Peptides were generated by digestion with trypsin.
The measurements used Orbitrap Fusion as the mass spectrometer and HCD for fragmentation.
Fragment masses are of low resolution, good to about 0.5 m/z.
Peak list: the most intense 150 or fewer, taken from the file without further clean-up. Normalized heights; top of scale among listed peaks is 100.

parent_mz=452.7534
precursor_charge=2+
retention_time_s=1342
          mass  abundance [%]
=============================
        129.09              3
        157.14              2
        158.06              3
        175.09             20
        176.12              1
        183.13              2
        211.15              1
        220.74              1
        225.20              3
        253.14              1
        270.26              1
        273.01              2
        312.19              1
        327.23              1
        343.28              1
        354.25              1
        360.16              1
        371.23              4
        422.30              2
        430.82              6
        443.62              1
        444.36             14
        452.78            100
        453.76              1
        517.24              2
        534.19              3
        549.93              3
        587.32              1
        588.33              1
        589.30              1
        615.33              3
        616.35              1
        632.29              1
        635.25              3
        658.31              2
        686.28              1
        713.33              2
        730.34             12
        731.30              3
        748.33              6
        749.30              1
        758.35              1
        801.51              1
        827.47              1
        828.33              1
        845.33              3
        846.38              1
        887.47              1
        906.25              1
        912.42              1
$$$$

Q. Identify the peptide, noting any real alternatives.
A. RLTPFDR
How sure: secure
Runners-up: none found

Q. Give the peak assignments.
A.
- 129.09: a1
- 157.14: y1-H2O
- 158.06: y1-NH3
- 175.09: y1
- 253.14: b2-NH3
- 270.26: b2
- 273.01: y2-NH3
- 343.28: a3
- 354.25: b3-NH3
- 371.23: b3
- 443.62: p-H2O^2
- 517.24: y4-NH3
- 534.19: y4
- 587.32: a5
- 615.33: b5
- 616.35: b5 isotope
- 635.25: y5
- 713.33: b6-NH3
- 730.34: b6
- 748.33: y6
- 749.30: y6 isotope

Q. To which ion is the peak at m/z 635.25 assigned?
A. The ion y5 gives the peak at m/z 635.25; it corresponds to the last 5 residues (TPFDR), charge 1+.

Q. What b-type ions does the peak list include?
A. b2, b3, b5 and b6.

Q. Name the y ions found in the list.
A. y1, y4, y5 and y6.

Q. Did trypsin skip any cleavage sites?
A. Missed after R1; count 1.